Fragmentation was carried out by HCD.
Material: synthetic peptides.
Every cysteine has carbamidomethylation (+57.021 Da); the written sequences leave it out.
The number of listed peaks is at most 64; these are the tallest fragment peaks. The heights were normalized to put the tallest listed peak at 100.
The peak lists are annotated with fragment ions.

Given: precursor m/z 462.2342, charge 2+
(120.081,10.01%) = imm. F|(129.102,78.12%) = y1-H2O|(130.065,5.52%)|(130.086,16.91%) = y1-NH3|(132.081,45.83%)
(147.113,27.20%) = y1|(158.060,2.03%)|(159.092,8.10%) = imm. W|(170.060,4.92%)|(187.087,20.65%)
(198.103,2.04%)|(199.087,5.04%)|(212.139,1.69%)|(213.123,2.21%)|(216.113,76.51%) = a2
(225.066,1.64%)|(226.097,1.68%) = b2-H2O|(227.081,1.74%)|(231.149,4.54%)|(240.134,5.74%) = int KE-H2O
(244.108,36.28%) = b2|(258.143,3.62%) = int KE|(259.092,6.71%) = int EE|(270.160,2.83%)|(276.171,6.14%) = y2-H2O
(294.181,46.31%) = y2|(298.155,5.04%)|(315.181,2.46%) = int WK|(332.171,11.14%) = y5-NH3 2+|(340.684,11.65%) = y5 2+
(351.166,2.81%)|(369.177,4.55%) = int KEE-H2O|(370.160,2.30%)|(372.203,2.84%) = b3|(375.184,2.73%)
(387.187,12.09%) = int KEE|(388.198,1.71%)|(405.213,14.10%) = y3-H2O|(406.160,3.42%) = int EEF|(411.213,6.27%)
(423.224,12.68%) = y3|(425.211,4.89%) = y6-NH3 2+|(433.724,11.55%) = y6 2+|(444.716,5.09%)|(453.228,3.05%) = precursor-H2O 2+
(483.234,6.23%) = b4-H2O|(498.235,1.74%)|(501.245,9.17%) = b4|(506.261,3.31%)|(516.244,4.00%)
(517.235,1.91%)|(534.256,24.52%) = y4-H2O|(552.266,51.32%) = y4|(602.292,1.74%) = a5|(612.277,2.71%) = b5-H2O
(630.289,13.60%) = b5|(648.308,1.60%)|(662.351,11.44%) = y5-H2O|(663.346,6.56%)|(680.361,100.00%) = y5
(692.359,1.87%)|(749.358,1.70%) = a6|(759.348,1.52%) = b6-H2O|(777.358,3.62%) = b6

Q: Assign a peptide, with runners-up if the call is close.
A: GWKEEFK
Probability correct: 99%

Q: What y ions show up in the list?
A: y1, y2, y3, y4, y5 and y6.

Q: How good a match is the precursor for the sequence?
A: Calc. m/z 462.2347, error -1.1 ppm.